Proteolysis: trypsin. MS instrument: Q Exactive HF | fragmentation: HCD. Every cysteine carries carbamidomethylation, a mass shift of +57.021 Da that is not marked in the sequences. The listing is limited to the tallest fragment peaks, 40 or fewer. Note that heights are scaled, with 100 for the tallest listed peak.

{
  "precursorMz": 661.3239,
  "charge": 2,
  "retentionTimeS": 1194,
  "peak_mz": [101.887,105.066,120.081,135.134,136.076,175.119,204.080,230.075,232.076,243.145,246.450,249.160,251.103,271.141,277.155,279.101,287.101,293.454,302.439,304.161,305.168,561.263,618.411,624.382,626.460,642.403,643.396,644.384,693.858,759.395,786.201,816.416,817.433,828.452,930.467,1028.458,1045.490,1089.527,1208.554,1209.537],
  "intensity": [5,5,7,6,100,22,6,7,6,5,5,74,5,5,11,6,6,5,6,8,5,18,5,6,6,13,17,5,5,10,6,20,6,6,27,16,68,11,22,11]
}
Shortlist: {"IYDNGVVQEER": "99%"}
Molecular formula: C56H88N16O21; Calculated mass: 1320.6310 Da; Precursor error: +1.7 ppm; Intensity explained: 70%; Backbone bonds with an ion: 8 of 10; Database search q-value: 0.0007; Measured neutral mass: 1320.633 Da; Residues whose order the peaks leave open: Q8-E9
Assigned peaks:
Y immonium	136.076
y1	175.119
internal DN	230.075
a2	249.160
internal NGV	271.141
b2	277.155
y2	304.161
y4	561.263
y6	759.395
y7	816.416
y8	930.467
y9-NH3	1028.458
y9	1045.490
y10	1208.554